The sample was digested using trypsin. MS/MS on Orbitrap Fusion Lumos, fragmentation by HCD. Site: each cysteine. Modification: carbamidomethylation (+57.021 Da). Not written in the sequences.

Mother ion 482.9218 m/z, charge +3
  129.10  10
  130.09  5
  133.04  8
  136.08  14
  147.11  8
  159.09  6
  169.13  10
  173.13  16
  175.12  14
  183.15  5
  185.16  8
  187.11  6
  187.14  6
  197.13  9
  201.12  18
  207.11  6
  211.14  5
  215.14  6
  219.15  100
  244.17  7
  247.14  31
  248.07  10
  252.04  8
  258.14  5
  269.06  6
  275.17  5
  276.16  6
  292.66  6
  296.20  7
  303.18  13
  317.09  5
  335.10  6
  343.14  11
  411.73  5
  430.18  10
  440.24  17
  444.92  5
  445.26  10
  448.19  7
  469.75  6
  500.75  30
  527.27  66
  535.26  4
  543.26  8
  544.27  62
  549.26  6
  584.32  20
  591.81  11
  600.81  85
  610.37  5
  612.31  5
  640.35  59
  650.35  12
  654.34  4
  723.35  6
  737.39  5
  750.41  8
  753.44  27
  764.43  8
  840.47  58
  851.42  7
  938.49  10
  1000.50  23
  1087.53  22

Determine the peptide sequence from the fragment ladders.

The 3+ precursor ion, m/z 482.9218, has neutral mass 1445.744 Da.

y ions read from the C-terminal end; the starting point is water plus a proton (19.018):
y1 175.12: +156.10 = R
y2 303.18: +128.06 = Q
y3 440.24: +137.06 = H
y4 527.27: +87.03 = S
y5 640.35: +113.08 = L/I
y6 753.44: +113.09 = L/I
y7 840.47: +87.03 = S
y8 1000.50: +160.03 = C(+57.02)
y9 1087.53: +87.03 = S
Intact peptide (MH+) less the final y ion: 359.22 = a gap (residues unknown)

Putting the steps together: <gap 359.22>SCSLLSHQR. This is not a full sequence. I and L are not distinguished.

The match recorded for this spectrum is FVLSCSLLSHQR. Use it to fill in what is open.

The gap of 359.22 is FVL, calculated 359.221.
The peptide's calculated mass is 1445.745 Da.

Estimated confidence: secure, 99%
Explained peaks: immonium C(cam) (133.04), int. LS-CO (173.13), y1 (175.12), int. LS (201.12), a2 (219.15), b2 (247.14), int. SC (248.07), y2 (303.18), int. SCS-H2O (317.09), int. SCS (335.10), y7-H2O++ (411.73), y3 (440.24), int. LSCS (448.19), y8++ (500.75), y4 (527.27), y9-H2O++ (535.26), y9++ (544.27), y10-H2O++ (591.81), y10++ (600.81), y5 (640.35), y11++ (650.35), y6 (753.44), y7 (840.47), y8 (1000.50), y9 (1087.53)